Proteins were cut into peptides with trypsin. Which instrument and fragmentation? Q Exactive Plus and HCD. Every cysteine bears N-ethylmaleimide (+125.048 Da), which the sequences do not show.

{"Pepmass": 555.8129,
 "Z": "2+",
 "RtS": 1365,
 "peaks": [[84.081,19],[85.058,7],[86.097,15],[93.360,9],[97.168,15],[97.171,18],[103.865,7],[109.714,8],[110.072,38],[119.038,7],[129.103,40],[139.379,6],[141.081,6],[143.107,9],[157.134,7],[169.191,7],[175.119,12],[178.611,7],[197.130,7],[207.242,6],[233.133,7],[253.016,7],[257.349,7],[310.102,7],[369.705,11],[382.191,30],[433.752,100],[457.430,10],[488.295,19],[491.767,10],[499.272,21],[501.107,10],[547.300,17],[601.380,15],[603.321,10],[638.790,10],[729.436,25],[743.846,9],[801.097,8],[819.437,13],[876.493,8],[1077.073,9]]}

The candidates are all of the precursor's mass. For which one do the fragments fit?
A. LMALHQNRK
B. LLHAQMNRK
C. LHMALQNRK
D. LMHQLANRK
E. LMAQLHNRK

The answer is D. The b and y ion matches total 2 for A, 1 for B, 3 for C, 6 for D and 2 for E.

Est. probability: 99%
Identified fragments: 488.30 = y4 | 601.38 = y5 | 729.44 = y6 | 433.75 = y7 2+ | 499.27 = y8 2+ | 382.19 = b3 | 129.10 = y1-H2O | 547.30 = prec-NH3 2+ | 84.08 = immonium K-NH3 | 86.10 = immonium L/I | 110.07 = immonium H